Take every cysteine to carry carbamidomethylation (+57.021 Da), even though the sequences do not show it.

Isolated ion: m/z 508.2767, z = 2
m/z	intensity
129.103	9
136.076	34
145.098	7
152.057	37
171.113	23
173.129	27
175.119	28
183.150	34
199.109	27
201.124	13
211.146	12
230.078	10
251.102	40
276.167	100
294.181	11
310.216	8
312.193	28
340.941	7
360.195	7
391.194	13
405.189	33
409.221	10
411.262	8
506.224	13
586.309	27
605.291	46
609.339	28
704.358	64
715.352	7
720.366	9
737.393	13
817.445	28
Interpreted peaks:
175.119: y1
276.167: y2
391.194: y3
506.224: y4
605.291: y5
704.358: y6
817.445: y7
409.221: y7²⁺
199.109: b2
312.193: b3
411.262: b4
294.181: b3-H2O
171.113: a2
183.150: int(PI-CO)
211.146: int(PI)
310.216: int(PIV)
Call: TPIVVN[Deamidated]DTR
Certainty: 99%
Lower-ranked matches: -
Theoretical neutral mass: 1014.5346 Da
Precursor mass error: +4.2 ppm
Backbone bonds with an ion: 7 of 8
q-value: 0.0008
From protein: enoyl-CoA hydratase (fadB, Q578S1)
Location: 500-508
Precursor neutral mass: 1014.539 Da

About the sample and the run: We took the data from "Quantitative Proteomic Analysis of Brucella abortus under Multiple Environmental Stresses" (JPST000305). Source species: Brucella abortus. Sample details: strain: 104-M; material: cells. The protease used was trypsin. The mass spectrometer used for acquisition was Q Exactive.